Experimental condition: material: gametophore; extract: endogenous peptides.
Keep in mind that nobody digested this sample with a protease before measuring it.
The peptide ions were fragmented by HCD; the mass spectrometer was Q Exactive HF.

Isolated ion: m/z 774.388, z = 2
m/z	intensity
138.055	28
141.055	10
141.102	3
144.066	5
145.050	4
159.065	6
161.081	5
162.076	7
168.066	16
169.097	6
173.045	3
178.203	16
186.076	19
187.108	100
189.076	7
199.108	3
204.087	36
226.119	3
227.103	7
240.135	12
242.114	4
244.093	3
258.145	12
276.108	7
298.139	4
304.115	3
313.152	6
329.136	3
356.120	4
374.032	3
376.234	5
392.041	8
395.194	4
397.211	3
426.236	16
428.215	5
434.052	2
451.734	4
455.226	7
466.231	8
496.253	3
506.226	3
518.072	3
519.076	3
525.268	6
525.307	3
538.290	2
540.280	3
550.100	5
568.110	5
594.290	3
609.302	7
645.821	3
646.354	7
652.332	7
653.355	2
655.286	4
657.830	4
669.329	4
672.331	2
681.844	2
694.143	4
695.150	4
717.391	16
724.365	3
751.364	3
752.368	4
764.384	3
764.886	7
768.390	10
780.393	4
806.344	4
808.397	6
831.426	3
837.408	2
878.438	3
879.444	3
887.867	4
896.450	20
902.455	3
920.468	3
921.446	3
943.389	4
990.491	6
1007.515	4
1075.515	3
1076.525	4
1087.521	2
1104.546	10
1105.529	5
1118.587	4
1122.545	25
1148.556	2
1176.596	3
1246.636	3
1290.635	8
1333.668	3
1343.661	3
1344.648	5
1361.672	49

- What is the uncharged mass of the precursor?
  Neutral mass: 1546.761 Da; formula: (m/z − 1.00728) × 2.

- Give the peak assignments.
  187.108: y2
258.145: y3
426.236: y5
652.332: y7
780.393: y8
1176.596: y12
244.093: b2
540.280: b5
768.390: b7
896.450: b8
1122.545: b10
1290.635: b12
645.821: b12++
1361.672: b13
169.097: y2-H2O
240.135: y3-H2O
990.491: y10-H2O
751.364: b7-NH3
878.438: b8-H2O
1343.661: b13-H2O
1344.648: b13-NH3
672.331: b13-H2O++
199.108: internal PE-CO
226.119: internal QP
227.103: internal PE
298.139: internal PAE
395.194: internal PEPA
397.211: internal PAEV
428.215: internal AEVQ
466.231: internal PEPAA
525.268: internal PAEVQ
879.444: b8-H2O isotope

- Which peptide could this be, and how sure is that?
  DQKPAEVQPEPAAPA 99%

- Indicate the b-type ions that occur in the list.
  b2, b5, b7, b8, b10, b12 and b13.

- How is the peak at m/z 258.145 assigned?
  Peak at m/z 258.145, assigned y3: the last 3 residues (APA), charge 1+.